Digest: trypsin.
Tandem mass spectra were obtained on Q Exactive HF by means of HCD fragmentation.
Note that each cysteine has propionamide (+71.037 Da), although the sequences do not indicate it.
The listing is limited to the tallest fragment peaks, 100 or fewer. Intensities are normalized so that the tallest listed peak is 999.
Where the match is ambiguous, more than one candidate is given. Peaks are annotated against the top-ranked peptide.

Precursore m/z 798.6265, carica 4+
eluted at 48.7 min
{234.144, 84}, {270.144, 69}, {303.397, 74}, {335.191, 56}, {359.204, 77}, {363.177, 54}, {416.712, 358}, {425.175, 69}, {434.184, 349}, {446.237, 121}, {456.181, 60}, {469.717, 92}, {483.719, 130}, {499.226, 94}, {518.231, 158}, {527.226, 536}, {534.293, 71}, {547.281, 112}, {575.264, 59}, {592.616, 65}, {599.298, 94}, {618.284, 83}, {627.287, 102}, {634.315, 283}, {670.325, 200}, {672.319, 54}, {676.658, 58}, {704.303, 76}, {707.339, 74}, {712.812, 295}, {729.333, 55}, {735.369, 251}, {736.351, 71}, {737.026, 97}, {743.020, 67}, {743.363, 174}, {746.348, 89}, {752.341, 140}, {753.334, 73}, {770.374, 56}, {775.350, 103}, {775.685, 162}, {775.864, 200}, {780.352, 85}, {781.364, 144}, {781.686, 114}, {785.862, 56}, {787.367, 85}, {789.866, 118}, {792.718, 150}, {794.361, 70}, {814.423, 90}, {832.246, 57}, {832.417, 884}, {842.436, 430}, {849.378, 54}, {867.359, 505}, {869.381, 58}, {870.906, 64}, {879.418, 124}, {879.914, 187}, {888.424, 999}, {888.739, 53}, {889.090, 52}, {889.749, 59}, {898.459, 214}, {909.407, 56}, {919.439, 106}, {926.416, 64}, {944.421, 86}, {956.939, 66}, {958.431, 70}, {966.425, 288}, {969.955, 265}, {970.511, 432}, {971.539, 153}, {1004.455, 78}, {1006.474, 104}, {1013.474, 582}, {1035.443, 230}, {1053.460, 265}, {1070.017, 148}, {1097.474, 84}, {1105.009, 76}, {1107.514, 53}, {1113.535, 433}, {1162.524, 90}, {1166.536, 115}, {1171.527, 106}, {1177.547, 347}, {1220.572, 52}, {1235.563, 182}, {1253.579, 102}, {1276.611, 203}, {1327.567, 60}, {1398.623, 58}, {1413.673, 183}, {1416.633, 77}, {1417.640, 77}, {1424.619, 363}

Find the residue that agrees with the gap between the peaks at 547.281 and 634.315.
The gap comes to 87.034. The residue that fits is serine (S), residue mass 87.032.

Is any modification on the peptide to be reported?
No, nothing to report.

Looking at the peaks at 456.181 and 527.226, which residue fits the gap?
The gap amounts to 71.045; the matching residue is alanine (A) at residue mass 71.037.

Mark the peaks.
359.204 -> y3+; 363.177 -> internal PQH; 416.712 -> y8++; 425.175 -> b9-H2O++; 434.184 -> b9++; 446.237 -> y4+; 456.181 -> b5+; 483.719 -> b10++; 499.226 -> a6+; 518.231 -> b11-H2O++; 527.226 -> b6+; 547.281 -> y5+; 575.264 -> b12-NH3++; 592.616 -> y17+++; 618.284 -> b13-H2O++; 627.287 -> b13++; 634.315 -> y6+; 672.319 -> b19+++; 707.339 -> y14++; 729.333 -> b21+++; 735.369 -> y7+; 752.341 -> b8+; 775.864 -> y15++; 787.367 -> b23+++; 794.361 -> prec-NH3++++; 832.417 -> y8+; 867.359 -> b9+; 879.418 -> y17-H2O++; 879.914 -> y17-NH3++; 888.424 -> y17++; 889.090 -> y25+++; 919.439 -> y9+; 958.431 -> b18++; 966.425 -> b10+; 969.955 -> y18++; 1004.455 -> y19-H2O++; 1006.474 -> y10+; 1013.474 -> y19++; 1035.443 -> b11-H2O+; 1053.460 -> b11+; 1070.017 -> y20++; 1105.009 -> y21-NH3++; 1113.535 -> y21++; 1166.536 -> b12+; 1171.527 -> b23-H2O++; 1177.547 -> y12+; 1220.572 -> y23++; 1235.563 -> b13-H2O+; 1253.579 -> b13+; 1276.611 -> y13+; 1398.623 -> b14-H2O+; 1413.673 -> y14+; 1416.633 -> b14+; 1417.640 -> b14+ isotope

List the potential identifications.
SGSSHAPQDVSLSYPQHHVGNSSPTSTSPSR
Probability: 99%

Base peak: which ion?
The signal at m/z 888.424 is annotated y17++: the last 17 residues (PQHHVGNSSPTSTSPSR), charge 2+.